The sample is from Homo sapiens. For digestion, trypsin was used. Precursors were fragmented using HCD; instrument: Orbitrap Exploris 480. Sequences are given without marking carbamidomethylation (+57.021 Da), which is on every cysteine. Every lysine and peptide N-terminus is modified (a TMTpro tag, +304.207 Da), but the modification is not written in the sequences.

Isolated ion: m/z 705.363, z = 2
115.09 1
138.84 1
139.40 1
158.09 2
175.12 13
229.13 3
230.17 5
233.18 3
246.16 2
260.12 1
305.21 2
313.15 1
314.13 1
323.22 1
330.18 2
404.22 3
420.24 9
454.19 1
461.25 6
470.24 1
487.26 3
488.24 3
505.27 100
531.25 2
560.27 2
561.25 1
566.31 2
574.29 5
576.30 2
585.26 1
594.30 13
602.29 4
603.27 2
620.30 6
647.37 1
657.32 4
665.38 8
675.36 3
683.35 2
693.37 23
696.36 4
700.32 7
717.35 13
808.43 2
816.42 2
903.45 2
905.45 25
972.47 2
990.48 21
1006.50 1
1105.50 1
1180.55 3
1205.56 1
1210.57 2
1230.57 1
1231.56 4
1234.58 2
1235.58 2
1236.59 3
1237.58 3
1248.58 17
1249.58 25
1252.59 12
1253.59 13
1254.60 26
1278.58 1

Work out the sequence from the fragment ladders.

The precursor appears at m/z 705.363 with charge 2+; its neutral mass is 1408.711 Da.

y series, C-terminal end first, starting from the mass of water plus a proton (19.018):
y1 175.12: +156.10 = R
y2 246.16: +71.04 = A
y4 404.22: +158.06 = a gap that could be A + S, or G + T
y5 505.27: +101.05 = T
y6 620.30: +115.03 = a mass that would fit D
y7 717.35: +97.05 = P
y8 816.42: +99.07 = V
y9 903.45: +87.03 = S
y10 990.48: +87.03 = S
Intact peptide (MH+) less the final y ion: 419.24 = D with the terminal +304.21

b series, reading in from the N-terminus, initial value a proton (1.007):
b1 420.24: +419.23 = D with the terminal +304.21
b3 594.30: +174.06 = a mass that would fit S + S
b4 693.37: +99.07 = V
b6 905.45: +212.08 = a gap that could be D + P
b7 1006.50: +101.05 = T

Reading, N- to C-terminus: DSSVP<115.03>T<158.06>AR (unresolved stretches are given as masses).

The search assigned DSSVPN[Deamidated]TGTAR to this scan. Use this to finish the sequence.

- N[Deamidated]: calculated 115.027, observed 115.03
- GT: calculated 158.069, observed 158.06
Calculated mass 1408.712 Da; observed 1408.711 Da.

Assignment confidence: firm
Matched peaks: 505.27 is y5 | 905.45 is b6 | 693.37 is b4 | 990.48 is y10 | 717.35 is y7 | 175.12 is y1 | 594.30 is b3 | 420.24 is b1 | 665.38 is a4 | 700.32 is y7-NH3 | 620.30 is y6 | 696.36 is p-H2O²⁺ | 602.29 is y6-H2O | 487.26 is y5-H2O | 675.36 is b4-H2O | 404.22 is y4 | 488.24 is y5-NH3 | 229.13 is y2-NH3 | 903.45 is y9 | 305.21 is tag ion | 246.16 is y2 | 576.30 is b3-H2O | 566.31 is a3 | 158.09 is y1-NH3 | 603.27 is y6-NH3 | 816.42 is y8 | 972.47 is y10-H2O | 330.18 is y3-NH3 | 1006.50 is b7 | 314.13 is int(PN[Deamidated]T) | 260.12 is int(TGT)